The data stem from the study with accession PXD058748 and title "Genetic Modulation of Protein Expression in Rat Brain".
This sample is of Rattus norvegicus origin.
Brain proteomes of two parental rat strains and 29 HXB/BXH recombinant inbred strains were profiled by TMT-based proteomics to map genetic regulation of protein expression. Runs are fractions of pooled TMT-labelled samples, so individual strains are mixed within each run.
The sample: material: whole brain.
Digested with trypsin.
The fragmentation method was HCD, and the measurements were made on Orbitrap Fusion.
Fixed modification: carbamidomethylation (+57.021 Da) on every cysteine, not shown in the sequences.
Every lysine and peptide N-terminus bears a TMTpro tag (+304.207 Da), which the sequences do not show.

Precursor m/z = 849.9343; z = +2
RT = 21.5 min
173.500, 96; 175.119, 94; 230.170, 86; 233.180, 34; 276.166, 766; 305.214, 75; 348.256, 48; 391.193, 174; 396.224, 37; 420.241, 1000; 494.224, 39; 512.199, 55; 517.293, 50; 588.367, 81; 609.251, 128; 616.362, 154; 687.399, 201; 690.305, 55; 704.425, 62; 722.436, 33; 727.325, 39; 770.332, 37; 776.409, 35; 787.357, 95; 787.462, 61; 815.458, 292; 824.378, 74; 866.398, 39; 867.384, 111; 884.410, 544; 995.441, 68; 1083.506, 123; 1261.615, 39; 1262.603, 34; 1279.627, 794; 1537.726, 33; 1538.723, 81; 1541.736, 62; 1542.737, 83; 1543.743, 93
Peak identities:
y1 +R: 175.119
y2 +T: 276.166
y3 +D: 391.193
y6 +PSD: 690.305
y7 +P: 787.357
y8 +P: 884.410
y10 +AQ: 1083.506
y12 +PV: 1279.627
b1 +D: 420.241
b2 +P: 517.293
b3 +V: 616.362
b4 +A: 687.399
b5 +Q: 815.458
y7-NH3: 770.332
y8-H2O: 866.398
y8-NH3: 867.384
y9-NH3: 995.441
y12-H2O: 1261.615
y12-NH3: 1262.603
a3: 588.367
a5: 787.462
int PVAQ: 396.224
int PPPSD: 494.224
int PPSDD: 512.199
int PPPSDD: 609.251
tag ion: 305.214
Putative peptide: DPVAQPPPSDDTR - 0.99
Molecular formula: C66[13C]7H116N18[15N]2O26 | Monoisotopic mass: 1697.8545 Da | Error: -0.3 ppm | Explained intensity: 86% | Bonds covered: 10 of 12 | Source protein: U4/U6.U5 tri-snRNP-associated protein 1 (Sart1, Q5XIW8) | Precursor neutral mass: 1697.854 Da